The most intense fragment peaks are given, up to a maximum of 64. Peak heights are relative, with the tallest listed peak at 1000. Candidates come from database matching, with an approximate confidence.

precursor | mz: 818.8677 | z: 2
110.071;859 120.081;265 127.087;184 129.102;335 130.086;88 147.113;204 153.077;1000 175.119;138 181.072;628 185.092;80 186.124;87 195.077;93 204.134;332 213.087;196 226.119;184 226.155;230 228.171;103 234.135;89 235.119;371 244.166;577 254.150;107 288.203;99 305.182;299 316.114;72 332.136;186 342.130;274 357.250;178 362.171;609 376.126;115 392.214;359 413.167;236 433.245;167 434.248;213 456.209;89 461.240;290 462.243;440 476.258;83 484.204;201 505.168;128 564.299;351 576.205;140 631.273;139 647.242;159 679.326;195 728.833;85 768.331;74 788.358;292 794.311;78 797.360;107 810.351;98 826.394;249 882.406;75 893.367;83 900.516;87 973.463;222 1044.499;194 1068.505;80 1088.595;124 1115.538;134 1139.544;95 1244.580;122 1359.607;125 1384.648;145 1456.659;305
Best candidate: [Carbamyl]-HPDEAAFFDTASTGK
P(correct): 0.99
PTMs: carbamylation on the N-terminus
Molecular formula: C71H101N19O26
Calculated monoisotopic mass: 1635.7165 Da
Precursor error: +2.6 ppm
Bond coverage: 13 of 14
Source protein: Fibrinogen alpha chain (FGA, P02671)
Location: 513-527
Taxon: Homo sapiens
Order not fixed by the main ion series: T10-A11
Assigned peaks: H immonium at 110.071; F immonium at 120.081; y1-H2O at 129.102; y1-NH3 at 130.086; y1 at 147.113; a1 at 153.077; b1 at 181.072; int(PD-CO) at 185.092; y2-H2O at 186.124; y2 at 204.134; int(PD) at 213.087; y3 at 305.182; int(DEA) at 316.114; int(PDE) at 342.130; y4 at 392.214; int(PDEA) at 413.167; int(PDEAA) at 484.204; y6 at 564.299; int(PDEAAF) at 631.273; y7 at 679.326; y14^2+ at 728.833; p-NH3^2+ at 810.351; y8 at 826.394; y9 at 973.463; y10 at 1044.499; y11 at 1115.538; y12 at 1244.580; y13 at 1359.607; y14 at 1456.659

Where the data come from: The specimen is from Homo sapiens. Sample conditions: clinical group: histologically normal; time: fetal; material: placenta; extract: basic reversed-phase peptide fractionation; method: basic reversed-phase fractionation, LTQ Orbitrap Elite; fraction: 22. The peptides result from digestion with trypsin. The fragmentation method was HCD.